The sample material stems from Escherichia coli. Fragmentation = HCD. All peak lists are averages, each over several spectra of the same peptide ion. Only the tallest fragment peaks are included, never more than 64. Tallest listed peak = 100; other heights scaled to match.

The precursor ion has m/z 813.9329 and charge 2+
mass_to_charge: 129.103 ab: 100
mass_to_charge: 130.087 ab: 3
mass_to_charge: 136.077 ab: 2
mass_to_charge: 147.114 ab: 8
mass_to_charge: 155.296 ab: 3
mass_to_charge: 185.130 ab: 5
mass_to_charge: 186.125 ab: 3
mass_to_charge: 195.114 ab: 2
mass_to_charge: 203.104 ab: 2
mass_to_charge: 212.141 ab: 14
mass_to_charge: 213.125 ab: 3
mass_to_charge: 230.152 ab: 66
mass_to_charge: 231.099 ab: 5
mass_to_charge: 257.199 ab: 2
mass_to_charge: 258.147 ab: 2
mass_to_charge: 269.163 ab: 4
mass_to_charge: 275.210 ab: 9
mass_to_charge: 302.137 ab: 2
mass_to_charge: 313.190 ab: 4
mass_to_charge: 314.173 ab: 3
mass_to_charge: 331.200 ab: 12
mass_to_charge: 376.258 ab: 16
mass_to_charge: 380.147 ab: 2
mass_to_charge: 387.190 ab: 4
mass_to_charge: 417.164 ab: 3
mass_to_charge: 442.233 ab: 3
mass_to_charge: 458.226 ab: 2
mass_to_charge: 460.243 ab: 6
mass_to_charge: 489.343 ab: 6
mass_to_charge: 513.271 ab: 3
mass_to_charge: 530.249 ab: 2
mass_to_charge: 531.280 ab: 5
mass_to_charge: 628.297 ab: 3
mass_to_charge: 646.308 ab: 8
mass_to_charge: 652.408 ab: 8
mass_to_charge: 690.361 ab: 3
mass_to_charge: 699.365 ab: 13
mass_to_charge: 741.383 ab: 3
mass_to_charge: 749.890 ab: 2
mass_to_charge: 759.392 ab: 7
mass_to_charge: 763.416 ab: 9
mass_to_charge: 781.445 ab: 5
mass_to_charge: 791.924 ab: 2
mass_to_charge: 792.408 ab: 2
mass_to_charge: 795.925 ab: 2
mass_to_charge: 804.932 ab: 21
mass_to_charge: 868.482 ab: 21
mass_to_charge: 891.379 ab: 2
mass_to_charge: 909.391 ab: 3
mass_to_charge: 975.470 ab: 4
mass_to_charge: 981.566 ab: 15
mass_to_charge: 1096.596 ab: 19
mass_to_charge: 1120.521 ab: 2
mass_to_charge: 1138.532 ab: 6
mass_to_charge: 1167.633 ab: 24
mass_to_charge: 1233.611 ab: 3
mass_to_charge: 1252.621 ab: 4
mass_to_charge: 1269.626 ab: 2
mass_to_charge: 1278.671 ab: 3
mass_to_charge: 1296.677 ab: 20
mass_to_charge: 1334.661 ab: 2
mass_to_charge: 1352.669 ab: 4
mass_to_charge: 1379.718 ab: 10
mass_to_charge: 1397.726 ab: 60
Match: TKTEADISEYITKK
Confidence: 99%
Modified residues: none | Elemental formula: C71H119N17O26 | Calculated monoisotopic mass: 1625.8512 Da | Order not fixed by the main ion series: none
Peak identities: 129.103 is y1-H2O, 230.152 is b2, 1397.726 is y12, 1167.633 is y10, 868.482 is y7, 804.932 is precursor-H2O²⁺, 1296.677 is y11, 1096.596 is y9, 376.258 is y3, 981.566 is y8, 212.141 is b2-H2O, 699.365 is y12²⁺, 331.200 is b3, 1379.718 is y12-H2O, 763.416 is y13²⁺, 275.210 is y2, 646.308 is b6, 652.408 is y5, 147.114 is y1, 759.392 is b7, 1138.532 is b10, 489.343 is y4, 460.243 is b4, 231.099 is internal TE, 531.280 is b5, 781.445 is y6, 1352.669 is b12, 313.190 is b3-H2O, 975.470 is b9, 387.190 is internal ADIS, 417.164 is internal TEAD, 442.233 is b4-H2O, 130.087 is y1-NH3, 741.383 is b7-H2O, 314.173 is b3-NH3, 513.271 is b5-H2O, 690.361 is y12-H2O²⁺, 628.297 is b6-H2O, 1278.671 is y11-H2O, 213.125 is b2-NH3, 1233.611 is b11-H2O, 1334.661 is b12-H2O, 136.077 is Y immonium, 302.137 is internal TEA, 203.104 is internal TE-CO, 257.199 is y2-H2O, 380.147 is internal SEY, 1120.521 is b10-H2O